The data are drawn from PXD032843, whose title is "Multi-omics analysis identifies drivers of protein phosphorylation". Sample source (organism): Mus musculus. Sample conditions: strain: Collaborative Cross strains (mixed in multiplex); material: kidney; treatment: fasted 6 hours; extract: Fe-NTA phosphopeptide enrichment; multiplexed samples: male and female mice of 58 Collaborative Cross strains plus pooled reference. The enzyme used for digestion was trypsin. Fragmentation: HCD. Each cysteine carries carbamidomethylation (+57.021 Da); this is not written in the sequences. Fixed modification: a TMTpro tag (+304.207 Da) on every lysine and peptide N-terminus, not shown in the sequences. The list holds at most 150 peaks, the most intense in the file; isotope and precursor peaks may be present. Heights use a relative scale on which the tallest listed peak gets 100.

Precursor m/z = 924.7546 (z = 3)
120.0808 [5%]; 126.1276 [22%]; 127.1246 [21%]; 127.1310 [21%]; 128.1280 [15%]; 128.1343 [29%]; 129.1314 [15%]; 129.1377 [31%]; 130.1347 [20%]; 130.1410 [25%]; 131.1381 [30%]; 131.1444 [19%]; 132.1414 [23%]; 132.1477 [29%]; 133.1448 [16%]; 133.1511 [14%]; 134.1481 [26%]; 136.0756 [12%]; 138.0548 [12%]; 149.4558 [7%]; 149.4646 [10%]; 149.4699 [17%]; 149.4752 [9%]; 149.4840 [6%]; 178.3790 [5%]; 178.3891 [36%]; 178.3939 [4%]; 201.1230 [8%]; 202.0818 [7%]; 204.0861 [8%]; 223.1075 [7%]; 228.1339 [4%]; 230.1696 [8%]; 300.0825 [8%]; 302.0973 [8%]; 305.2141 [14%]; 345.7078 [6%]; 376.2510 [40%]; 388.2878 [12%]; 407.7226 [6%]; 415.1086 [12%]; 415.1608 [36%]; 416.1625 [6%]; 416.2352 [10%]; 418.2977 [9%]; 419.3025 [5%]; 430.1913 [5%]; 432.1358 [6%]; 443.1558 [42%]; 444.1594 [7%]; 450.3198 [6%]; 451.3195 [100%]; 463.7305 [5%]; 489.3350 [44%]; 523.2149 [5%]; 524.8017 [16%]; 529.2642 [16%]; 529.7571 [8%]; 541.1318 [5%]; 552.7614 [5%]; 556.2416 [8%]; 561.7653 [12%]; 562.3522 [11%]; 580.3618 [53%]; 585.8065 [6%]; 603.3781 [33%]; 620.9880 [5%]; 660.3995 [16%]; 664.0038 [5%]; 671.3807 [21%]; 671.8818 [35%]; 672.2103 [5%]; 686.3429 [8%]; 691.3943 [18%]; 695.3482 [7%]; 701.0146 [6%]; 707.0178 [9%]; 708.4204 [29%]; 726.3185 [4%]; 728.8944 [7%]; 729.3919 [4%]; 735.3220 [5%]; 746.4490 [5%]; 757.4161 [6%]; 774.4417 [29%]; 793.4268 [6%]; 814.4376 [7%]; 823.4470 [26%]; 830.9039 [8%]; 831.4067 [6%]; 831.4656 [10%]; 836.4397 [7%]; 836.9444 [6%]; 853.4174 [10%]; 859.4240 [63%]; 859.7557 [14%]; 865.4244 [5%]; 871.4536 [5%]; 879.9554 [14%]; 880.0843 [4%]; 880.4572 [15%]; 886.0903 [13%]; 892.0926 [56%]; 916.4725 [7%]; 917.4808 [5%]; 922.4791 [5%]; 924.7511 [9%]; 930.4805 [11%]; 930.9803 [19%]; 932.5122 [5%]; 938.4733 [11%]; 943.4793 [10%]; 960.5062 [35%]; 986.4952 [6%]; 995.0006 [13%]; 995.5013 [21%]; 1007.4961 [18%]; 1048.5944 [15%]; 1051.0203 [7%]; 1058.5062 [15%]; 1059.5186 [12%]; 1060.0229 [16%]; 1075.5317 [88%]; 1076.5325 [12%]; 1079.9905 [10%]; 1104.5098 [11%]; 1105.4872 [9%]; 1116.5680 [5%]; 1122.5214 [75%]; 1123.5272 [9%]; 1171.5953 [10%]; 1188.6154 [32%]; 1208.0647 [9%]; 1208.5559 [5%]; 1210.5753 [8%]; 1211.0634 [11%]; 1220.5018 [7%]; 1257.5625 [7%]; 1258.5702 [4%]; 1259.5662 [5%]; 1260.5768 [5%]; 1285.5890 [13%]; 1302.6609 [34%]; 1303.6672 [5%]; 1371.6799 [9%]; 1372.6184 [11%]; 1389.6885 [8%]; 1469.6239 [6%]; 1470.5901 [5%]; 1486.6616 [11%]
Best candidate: ALNGNGEDLNSYDS[Phospho]DDQEK
Confidence: high, 99%
Elemental formula: C99[13C]14H177N26[15N]4O48P
Monoisotopic mass: 2771.2420 Da
Error: -0.0 ppm
Protein match: CAP-Gly domain-containing linker protein 1 (Clip1, Q922J3)
Location: 1304-1322
Peptide ends: one end was not made by the enzyme
Order not shown by the fragments: D13-S14
Fragment ions: 451.32 y1 +K, 580.36 y2 +E, 708.42 y3 +Q, 823.45 y4 +D, 938.47 y5 +D, 1220.50 y7 +DS[Phospho], 1470.59 y9 +SY, 376.25 b1 +A, 489.34 b2 +L, 603.38 b3 +N, 660.40 b4 +G, 774.44 b5 +N, 831.47 b6 +G, 960.51 b7 +E, 1075.53 b8 +D, 1188.62 b9 +L, 1302.66 b10 +N, 1389.69 b11 +S, 562.35 y2-18, 691.39 y3-17, 345.71 y3-18^2, 1007.50 y6-98, 1122.52 y7-98, 561.77 y7-98^2, 1486.66 y10-98, 757.42 b5-17, 814.44 b6-17, 943.48 b7-17, 1058.51 b8-17, 1171.60 b9-17, 1371.68 b11-18, 746.45 a5, 932.51 a7, 892.09 prec-98^3, 924.75 prec^3, 202.08 NS internal, 228.13 LN internal, 302.10 GED internal, 430.19 DLNS internal, 136.08 Y immonium, 305.21 cleaved tag, 126.13 reporter ion, 127.12 reporter ion, 127.13 reporter ion, 128.13 reporter ion, 128.13 reporter ion, 129.13 reporter ion, 129.14 reporter ion, 130.13 reporter ion, 130.14 reporter ion, 131.14 reporter ion, 131.14 reporter ion, 132.14 reporter ion, 132.15 reporter ion, 133.14 reporter ion, 133.15 reporter ion, 134.15 reporter ion, 1059.52 b8-17 iso1, 1076.53 b8 iso1, 1123.53 y7-98 iso1, 1303.67 b10 iso1